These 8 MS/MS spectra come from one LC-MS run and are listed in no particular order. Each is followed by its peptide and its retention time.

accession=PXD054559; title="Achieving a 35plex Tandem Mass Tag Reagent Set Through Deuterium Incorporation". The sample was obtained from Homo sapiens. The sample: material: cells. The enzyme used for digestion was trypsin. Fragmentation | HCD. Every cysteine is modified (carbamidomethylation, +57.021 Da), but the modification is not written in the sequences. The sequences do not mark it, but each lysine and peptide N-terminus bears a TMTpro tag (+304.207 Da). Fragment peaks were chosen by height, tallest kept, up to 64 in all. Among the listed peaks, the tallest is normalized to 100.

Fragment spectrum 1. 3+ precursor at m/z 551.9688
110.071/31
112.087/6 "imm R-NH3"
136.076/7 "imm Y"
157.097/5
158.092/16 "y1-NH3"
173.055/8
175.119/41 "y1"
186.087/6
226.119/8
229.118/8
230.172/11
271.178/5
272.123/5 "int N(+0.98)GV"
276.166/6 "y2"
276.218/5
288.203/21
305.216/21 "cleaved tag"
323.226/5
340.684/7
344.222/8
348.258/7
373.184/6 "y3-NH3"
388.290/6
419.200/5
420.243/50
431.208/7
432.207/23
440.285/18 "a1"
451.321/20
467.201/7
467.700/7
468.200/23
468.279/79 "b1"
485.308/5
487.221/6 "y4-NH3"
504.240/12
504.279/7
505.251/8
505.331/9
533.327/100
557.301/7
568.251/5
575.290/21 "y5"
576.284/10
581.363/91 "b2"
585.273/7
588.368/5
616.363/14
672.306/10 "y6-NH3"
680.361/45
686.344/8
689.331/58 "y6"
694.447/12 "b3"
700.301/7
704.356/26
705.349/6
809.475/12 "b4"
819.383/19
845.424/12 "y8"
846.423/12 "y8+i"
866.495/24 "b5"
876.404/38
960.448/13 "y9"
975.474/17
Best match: YLIN(+0.98)GVNANNTR [0.99]
RT (min): 39.4

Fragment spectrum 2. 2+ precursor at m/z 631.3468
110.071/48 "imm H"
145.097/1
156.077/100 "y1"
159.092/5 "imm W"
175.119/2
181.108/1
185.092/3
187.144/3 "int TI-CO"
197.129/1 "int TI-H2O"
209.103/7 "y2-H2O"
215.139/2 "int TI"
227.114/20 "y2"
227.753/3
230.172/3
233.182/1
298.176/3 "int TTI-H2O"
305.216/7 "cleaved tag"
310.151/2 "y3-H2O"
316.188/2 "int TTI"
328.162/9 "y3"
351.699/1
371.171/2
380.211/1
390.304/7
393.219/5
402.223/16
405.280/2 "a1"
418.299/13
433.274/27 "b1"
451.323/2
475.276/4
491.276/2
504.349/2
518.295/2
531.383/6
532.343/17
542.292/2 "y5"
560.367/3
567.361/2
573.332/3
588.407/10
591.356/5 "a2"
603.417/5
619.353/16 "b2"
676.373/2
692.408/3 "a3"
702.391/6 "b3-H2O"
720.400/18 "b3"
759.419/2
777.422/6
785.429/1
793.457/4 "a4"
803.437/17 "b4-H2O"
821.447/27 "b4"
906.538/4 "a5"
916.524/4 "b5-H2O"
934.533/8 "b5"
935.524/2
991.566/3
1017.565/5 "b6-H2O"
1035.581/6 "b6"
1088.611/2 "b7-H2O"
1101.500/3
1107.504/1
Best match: QWTTITAH [0.99]
RT (min): 32.7

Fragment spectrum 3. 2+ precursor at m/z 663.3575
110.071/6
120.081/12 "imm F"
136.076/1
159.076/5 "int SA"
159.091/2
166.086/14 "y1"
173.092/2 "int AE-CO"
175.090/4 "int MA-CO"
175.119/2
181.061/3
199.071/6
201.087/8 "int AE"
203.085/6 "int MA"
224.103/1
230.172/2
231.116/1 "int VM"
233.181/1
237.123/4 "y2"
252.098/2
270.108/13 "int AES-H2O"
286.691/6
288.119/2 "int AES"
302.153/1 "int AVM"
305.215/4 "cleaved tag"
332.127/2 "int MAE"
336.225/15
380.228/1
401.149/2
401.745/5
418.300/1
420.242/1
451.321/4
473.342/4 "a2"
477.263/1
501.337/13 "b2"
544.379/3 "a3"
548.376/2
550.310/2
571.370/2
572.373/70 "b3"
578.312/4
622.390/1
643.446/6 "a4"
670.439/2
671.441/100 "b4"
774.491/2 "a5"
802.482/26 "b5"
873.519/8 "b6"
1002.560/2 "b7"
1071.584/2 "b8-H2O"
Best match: PVAVMAESAF [0.99]
RT (min): 80.9

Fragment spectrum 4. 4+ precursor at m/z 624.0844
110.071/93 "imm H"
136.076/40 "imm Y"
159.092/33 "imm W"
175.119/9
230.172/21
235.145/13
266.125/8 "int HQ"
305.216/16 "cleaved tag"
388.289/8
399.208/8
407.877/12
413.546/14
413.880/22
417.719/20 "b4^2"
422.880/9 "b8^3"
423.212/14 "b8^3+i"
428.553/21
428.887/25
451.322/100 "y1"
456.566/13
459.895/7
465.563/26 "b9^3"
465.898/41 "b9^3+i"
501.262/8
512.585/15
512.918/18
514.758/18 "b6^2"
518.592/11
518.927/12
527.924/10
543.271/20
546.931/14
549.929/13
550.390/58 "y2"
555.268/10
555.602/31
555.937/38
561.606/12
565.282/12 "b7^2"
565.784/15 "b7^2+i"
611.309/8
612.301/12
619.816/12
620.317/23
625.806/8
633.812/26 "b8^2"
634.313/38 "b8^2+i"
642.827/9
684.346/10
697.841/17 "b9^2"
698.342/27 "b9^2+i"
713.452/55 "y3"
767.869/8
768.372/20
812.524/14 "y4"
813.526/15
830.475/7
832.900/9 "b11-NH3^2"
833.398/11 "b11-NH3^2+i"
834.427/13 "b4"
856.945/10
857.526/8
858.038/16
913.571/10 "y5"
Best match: REEDGHTHQWTVYVK [0.99]
RT (min): 26.6

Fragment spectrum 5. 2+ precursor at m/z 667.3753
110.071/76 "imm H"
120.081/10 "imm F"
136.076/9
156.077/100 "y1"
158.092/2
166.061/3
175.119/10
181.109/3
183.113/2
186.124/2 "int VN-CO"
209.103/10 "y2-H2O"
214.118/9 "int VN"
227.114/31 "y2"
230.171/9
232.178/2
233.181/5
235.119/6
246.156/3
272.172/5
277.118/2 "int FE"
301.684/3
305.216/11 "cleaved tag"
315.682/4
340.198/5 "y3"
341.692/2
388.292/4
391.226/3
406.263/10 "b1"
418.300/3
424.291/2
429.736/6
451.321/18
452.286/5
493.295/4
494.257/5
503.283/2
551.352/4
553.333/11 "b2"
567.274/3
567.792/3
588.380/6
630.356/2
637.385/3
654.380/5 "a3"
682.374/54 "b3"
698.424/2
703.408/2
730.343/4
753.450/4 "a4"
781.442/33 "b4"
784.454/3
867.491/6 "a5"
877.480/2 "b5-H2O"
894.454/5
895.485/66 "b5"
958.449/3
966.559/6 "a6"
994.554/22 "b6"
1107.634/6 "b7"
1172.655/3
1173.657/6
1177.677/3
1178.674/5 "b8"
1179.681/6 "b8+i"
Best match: TFEVNVLAH [0.99]
RT (min): 56.2

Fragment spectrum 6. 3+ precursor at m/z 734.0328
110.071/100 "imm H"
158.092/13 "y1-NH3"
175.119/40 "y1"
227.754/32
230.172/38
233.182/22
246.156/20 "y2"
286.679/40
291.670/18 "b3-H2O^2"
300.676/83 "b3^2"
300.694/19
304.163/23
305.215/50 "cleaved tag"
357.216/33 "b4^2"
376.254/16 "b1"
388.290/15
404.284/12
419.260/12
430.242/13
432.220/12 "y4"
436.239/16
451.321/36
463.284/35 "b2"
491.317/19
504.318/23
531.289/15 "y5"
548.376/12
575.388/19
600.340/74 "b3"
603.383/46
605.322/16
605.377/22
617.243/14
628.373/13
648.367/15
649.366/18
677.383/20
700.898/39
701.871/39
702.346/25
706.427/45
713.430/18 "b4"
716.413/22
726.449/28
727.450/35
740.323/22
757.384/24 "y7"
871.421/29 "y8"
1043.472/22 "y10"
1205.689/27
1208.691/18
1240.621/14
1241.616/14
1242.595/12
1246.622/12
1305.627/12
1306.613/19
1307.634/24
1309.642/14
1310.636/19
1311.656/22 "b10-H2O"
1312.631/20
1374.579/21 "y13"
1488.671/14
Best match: ASHIISEDGDNPEVGEAR [0.99]
RT (min): 22.7

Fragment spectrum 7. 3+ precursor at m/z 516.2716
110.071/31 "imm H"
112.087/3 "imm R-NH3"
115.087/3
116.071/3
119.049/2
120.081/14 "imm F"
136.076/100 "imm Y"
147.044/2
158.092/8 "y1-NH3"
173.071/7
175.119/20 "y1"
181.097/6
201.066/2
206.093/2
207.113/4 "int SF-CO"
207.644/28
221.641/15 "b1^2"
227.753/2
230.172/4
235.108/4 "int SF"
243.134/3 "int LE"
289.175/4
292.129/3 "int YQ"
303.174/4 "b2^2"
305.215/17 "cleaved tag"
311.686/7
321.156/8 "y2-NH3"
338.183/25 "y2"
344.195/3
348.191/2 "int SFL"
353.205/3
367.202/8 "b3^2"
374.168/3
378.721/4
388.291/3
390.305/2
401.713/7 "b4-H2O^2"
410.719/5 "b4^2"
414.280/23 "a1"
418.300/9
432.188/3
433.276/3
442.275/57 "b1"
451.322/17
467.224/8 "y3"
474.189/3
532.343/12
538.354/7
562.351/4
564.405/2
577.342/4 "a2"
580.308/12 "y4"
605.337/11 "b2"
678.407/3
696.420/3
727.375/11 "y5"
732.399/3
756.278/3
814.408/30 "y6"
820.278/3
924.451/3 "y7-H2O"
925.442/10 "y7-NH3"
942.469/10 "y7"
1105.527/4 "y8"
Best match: HYQSFLEYR [0.99]
RT (min): 34.6

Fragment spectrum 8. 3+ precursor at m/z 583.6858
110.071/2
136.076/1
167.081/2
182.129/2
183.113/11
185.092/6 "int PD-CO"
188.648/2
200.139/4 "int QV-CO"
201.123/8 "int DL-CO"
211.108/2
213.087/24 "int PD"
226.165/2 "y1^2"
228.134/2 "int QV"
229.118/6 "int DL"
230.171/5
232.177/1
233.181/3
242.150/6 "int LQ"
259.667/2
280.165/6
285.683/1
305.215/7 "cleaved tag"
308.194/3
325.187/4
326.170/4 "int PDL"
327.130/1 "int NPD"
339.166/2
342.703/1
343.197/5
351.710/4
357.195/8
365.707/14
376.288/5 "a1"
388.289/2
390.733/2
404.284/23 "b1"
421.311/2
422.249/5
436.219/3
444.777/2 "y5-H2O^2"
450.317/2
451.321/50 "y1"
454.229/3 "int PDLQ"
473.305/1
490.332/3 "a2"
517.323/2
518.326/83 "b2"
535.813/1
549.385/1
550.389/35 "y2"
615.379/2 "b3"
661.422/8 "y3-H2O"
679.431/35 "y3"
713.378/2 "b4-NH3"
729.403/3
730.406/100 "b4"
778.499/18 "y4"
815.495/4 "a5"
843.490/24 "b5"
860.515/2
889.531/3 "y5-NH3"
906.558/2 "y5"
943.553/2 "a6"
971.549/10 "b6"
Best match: VNPDLQVEVK [0.99]
RT (min): 52.9